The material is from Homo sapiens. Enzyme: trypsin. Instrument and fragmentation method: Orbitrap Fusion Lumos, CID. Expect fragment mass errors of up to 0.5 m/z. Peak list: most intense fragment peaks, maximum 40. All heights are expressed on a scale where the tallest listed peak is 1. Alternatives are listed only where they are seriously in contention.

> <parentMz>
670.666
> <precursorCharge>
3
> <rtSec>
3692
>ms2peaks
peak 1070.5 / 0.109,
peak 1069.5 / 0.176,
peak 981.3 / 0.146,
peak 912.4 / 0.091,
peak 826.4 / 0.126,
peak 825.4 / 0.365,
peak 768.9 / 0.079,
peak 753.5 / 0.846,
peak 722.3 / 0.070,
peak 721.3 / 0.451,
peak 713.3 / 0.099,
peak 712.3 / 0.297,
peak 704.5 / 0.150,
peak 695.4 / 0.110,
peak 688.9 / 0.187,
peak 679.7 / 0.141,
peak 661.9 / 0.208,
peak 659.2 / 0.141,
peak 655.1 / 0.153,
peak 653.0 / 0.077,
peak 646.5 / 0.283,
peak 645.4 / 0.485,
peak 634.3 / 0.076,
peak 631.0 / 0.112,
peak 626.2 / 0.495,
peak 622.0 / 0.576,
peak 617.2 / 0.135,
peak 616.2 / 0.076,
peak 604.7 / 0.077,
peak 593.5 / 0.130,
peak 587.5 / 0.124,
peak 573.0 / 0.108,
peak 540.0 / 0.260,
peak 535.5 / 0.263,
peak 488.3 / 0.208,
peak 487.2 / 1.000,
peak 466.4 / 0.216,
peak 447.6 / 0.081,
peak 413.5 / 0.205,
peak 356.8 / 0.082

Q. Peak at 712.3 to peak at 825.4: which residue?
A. Measured gap 113.1 versus residue mass 113.1: a match to leucine or isoleucine (L/I).

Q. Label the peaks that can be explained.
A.
466.4 y8++
487.2 y4+
488.3 y4+ M+1
540.0 b10-H3PO4++ or b9++
593.5 y10++
616.2 y5-H2O+
617.2 y5-NH3+
634.3 y5+
645.4 b11++
679.7 b12-H2O++
688.9 b12++
712.3 b6+
721.3 y6+
722.3 y6+ M+1
753.5 b13-H2O++
825.4 b7+
826.4 b7+ M+1
912.4 b8+

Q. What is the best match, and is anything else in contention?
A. (tmt)-GPEAAGLSS(ph)PLSFPSQR
Confidence: 90%
Also possible: (tmt)-GPEAAGLS(ph)SPLSFPSQR [10%]
The doubt is over which residue is modified.

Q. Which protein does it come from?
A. Histone-lysine N-methyltransferase, H3 lysine-79 specific (DOT1L, Q8TEK3), residues 1341 to 1357.

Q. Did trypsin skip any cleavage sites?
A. None were missed.

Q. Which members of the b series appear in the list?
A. b6, b7, b8, b11 and b12.